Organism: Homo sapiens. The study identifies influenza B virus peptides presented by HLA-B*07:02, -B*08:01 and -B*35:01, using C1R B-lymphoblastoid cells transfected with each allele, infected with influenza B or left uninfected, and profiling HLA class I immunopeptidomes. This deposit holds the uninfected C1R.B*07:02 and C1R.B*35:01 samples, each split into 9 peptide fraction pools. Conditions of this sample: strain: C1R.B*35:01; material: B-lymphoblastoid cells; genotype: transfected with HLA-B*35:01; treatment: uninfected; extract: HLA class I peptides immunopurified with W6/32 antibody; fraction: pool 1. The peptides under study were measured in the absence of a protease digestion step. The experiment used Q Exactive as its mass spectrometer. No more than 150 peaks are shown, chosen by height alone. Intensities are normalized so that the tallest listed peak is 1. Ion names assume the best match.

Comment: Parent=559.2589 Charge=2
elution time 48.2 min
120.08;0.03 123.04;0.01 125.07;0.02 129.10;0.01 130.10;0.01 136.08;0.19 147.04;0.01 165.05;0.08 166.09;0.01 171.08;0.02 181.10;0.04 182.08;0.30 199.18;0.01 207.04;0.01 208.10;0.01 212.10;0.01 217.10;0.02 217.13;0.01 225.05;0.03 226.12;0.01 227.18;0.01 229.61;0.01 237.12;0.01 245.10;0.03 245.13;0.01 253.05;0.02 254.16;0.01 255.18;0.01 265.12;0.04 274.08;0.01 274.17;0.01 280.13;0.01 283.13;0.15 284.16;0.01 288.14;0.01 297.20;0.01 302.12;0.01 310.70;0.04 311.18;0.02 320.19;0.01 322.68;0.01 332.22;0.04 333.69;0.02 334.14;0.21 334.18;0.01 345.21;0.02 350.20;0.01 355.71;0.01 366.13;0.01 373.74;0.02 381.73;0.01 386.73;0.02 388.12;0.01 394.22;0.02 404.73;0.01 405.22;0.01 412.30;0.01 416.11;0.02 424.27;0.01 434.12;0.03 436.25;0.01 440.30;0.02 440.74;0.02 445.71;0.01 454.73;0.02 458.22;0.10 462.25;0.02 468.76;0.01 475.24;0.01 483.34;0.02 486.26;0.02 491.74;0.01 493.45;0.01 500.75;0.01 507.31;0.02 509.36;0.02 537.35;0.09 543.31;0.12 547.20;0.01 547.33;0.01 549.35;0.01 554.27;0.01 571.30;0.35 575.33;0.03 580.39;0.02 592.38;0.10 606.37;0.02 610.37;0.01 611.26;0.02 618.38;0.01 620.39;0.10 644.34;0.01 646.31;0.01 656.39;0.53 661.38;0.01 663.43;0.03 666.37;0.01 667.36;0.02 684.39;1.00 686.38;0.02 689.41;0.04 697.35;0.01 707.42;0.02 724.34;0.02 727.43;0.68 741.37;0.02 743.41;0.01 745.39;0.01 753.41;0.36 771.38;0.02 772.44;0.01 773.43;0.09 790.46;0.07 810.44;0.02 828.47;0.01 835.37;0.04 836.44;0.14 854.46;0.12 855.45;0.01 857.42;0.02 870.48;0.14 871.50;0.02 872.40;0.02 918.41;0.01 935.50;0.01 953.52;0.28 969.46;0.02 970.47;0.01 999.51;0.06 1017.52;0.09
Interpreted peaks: no ion series assigned
What it could be: no confident match
Precursor neutral mass: 1116.503 Da